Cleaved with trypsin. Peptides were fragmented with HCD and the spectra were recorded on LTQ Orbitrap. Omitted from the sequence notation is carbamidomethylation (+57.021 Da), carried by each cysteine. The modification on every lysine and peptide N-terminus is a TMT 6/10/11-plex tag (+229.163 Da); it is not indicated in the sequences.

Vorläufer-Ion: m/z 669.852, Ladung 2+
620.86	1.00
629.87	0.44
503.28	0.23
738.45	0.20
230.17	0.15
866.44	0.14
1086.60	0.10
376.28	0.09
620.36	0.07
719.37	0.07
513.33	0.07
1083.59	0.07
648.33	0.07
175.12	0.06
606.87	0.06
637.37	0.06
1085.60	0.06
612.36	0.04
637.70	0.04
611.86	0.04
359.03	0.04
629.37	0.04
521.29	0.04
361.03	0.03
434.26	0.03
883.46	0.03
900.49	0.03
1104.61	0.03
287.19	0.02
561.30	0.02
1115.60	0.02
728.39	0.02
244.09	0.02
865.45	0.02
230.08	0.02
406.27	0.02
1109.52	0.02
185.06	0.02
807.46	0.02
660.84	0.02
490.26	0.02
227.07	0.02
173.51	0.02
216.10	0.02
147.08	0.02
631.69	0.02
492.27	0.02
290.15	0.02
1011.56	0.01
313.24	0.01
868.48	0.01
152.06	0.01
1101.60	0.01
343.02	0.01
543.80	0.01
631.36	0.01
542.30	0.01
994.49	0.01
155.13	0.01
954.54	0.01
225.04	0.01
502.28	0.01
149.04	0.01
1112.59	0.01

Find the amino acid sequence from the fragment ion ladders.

The precursor ion (m/z 669.852, charge 2+) has a neutral mass of 1337.689 Da.

y series, reading in from the C-terminus, initial value water plus a proton (19.018):
y1 376.28: +357.26 = K(+229.16)
y2 513.33: +137.05 = H
y4 738.45: +225.12 = a gap that could be P + Q
What is left from the last y ion to MH+: 600.25 = a gap that this step does not resolve

The b-ion series, read from the N-terminus, with a start of 1.007 (one proton):
b1 287.19: +286.18 = G with the terminal +229.16
b2 434.26: +147.07 = F

Between the cleavages of b 434.26 and y 738.45, by the precursor mass: 166.99 = S(+79.97)

Partial sequence: GFS[+79.9663]<gap 225.12>HK.

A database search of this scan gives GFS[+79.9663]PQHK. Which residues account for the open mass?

225.12 Da is PQ, whose residues add up to 225.111.
Calculated mass 1337.690 Da; observed 1337.689 Da.

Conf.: 0.99
Marked peaks: whole tag at 230.17, b(1) at 287.19, y(1) at 376.28, a(2) at 406.27, b(2) at 434.26, b(3)-H3PO4 at 503.28, y(2) at 513.33, precursor-H3PO4++ at 620.86, precursor-H2O++ at 660.84, b(5)-H3PO4 at 728.39, y(4) at 738.45, y(5)-H3PO4 at 807.46, b(6)-H3PO4 at 865.45, y(6)-H3PO4 at 954.54